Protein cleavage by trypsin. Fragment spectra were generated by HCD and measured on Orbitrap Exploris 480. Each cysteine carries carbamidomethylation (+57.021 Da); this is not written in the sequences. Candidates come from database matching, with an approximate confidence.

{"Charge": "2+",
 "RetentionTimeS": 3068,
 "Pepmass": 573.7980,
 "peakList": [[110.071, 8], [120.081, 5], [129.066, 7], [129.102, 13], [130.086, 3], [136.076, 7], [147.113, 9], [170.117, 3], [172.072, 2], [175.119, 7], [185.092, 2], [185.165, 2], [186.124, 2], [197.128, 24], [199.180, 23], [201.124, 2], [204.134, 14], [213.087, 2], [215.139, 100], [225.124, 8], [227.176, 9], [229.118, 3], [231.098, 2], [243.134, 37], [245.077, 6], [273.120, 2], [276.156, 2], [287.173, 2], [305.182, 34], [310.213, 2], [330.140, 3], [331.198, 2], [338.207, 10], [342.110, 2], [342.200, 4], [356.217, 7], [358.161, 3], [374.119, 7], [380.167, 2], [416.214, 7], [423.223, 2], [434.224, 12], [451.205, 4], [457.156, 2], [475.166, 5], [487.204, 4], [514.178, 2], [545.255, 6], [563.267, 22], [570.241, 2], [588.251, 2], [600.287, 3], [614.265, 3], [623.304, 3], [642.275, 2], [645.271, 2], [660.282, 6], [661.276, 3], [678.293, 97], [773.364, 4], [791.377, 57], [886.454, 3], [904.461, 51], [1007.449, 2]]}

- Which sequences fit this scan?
  EILIDEETGK, 99%

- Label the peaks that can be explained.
  y1-H2O	129.102
y1-NH3	130.086
y1	147.113
y2-H2O	186.124
int(IL-CO)	199.180
int(ID-CO)	201.124
y2	204.134
int(ET-H2O)	213.087
a2	215.139
b2-H2O	225.124
int(IL)	227.176
int(ID)	229.118
int(ET)	231.098
b2	243.134
int(DE)	245.077
y3-H2O	287.173
y3	305.182
b3-H2O	338.207
int(LID)	342.200
b3	356.217
int(IDE)	358.161
int(DEE)	374.119
y4-H2O	416.214
y4	434.224
int(DEET)	475.166
int(IDEE)	487.204
y5-H2O	545.255
y5	563.267
y6-H2O	660.282
y6	678.293
y7-H2O	773.364
y7	791.377
y8-H2O	886.454
y8	904.461

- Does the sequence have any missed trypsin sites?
  Zero.